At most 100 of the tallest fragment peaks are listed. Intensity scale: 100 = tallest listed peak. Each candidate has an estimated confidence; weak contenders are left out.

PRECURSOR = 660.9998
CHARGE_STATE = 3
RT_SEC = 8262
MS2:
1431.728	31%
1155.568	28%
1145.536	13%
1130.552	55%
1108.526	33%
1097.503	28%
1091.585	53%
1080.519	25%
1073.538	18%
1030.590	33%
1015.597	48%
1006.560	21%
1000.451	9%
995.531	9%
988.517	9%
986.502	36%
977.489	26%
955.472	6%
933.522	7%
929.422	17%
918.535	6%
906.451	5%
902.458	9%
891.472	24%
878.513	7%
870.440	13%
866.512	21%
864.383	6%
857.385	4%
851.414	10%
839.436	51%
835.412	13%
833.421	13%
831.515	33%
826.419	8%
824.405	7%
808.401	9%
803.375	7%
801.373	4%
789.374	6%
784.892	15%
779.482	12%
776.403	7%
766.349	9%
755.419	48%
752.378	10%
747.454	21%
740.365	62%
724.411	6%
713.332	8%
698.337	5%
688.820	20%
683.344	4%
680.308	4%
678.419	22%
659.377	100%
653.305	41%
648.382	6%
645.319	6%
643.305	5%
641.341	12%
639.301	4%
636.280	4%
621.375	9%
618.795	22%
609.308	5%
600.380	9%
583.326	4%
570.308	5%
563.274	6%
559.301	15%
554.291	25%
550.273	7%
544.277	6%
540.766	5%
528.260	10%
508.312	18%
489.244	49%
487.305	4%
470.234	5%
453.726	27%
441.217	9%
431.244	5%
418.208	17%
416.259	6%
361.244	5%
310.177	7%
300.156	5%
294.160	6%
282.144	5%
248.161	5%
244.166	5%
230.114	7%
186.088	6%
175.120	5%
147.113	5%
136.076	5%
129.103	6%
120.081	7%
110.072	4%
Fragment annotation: 147.11 y1; 248.16 y2; 361.24 y3; 508.31 y4; 678.42 y6; 866.51 y8; 995.53 y9; 1155.57 y10; 1431.73 y12; 784.89 y13^2+; 186.09 b2; 550.27 b6; 713.33 b7; 826.42 b8; 129.10 y1-H2O; 808.40 b8-H2O; 110.07 imm H; 120.08 imm F; 136.08 imm Y
Plausible peptides:
* GQAGVHYIC(cam)ESTGIFLTK (99%)
PTMs: carbamidomethylation on C9 | Calculated mass: 1979.9775 Da | Bond coverage: 12 of 17 | Observed mass: 1979.978 Da

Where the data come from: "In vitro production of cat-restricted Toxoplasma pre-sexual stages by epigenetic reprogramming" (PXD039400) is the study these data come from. Species in the dataset: Homo sapiens and Toxoplasma gondii RH. Protease used: trypsin. For these measurements the instrument was Q Exactive HF.